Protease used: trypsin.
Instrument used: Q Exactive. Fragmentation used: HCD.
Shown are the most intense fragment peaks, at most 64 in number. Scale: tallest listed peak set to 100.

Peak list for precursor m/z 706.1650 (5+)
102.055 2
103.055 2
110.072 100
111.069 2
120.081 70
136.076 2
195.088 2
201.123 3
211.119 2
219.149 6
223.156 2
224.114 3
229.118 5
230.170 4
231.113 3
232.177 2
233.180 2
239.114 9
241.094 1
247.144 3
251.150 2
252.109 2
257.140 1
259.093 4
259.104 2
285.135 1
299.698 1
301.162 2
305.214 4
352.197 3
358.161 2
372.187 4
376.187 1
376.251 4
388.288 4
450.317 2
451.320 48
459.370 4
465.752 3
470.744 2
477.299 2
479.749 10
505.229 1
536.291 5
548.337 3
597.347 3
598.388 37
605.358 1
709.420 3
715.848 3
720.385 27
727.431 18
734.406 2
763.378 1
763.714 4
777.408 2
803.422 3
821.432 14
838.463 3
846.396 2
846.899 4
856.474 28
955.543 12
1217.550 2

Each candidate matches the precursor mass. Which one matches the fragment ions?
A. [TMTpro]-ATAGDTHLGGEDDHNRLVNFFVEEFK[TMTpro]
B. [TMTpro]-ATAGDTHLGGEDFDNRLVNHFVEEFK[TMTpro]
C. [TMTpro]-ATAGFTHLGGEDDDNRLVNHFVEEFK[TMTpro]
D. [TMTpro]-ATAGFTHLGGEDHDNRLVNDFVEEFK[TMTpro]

B = [TMTpro]-ATAGDTHLGGEDFDNRLVNHFVEEFK[TMTpro]. How many b and y ions match? 14 for A, 16 for B, 12 for C and 10 for D.

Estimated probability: 99%
What each peak is: 102.055 [imm E] | 110.072 [imm H] | 120.081 [imm F] | 201.123 [VE-CO internal] | 211.119 [TH-CO internal] | 219.149 [FV-CO internal] | 223.156 [HL-CO internal] | 224.114 [NH-CO internal] | 229.118 [VE internal] | 239.114 [TH internal] | 247.144 [FV internal] | 251.150 [HL internal] | 252.109 [NH internal] | 257.140 [HF-CO internal] | 259.093 [EE internal] | 285.135 [HF internal] | 299.698 [y2++] | 305.214 [whole tag] | 352.197 [THL internal] | 358.161 [VEE internal] | 376.187 [FVE internal] | 376.251 [b1] | 451.320 [y1] | 470.744 [b7-H2O++] | 477.299 [b2] | 479.749 [b7++] | 505.229 [FVEE internal] | 536.291 [b8++] | 548.337 [b3] | 598.388 [y2] | 605.358 [b4] | 709.420 [y3-H2O] | 720.385 [b5] | 727.431 [y3] | 763.378 [b19+++] | 803.422 [b6-H2O] | 821.432 [b6] | 838.463 [y4-H2O] | 846.396 [b14++] | 846.899 [b14++ isotope] | 856.474 [y4] | 955.543 [y5]